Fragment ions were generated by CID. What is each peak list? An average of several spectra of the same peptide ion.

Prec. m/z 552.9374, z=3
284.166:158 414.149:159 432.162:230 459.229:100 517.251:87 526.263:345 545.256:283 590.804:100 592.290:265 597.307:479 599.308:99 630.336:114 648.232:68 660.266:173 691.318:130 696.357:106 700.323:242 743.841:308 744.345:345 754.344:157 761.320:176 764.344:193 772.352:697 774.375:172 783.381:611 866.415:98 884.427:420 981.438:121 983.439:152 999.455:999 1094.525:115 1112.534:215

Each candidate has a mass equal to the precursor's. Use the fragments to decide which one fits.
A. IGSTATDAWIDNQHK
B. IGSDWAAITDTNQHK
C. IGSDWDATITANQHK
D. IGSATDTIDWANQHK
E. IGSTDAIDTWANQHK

Choice E, IGSTDAIDTWANQHK.

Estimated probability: 99%
Interpreted peaks:
- 284.166: y2
- 526.263: y4
- 597.307: y5
- 783.381: y6
- 884.427: y7
- 999.455: y8
- 1112.534: y9
- 592.290: y10(2+)
- 700.323: y12(2+)
- 743.841: y13(2+)
- 772.352: y14(2+)
- 545.256: b6
- 866.415: y7-H2O
- 981.438: y8-H2O
- 1094.525: y9-H2O
- 691.318: y12-H2O(2+)
- 517.251: a6
- 744.345: y13(2+)+i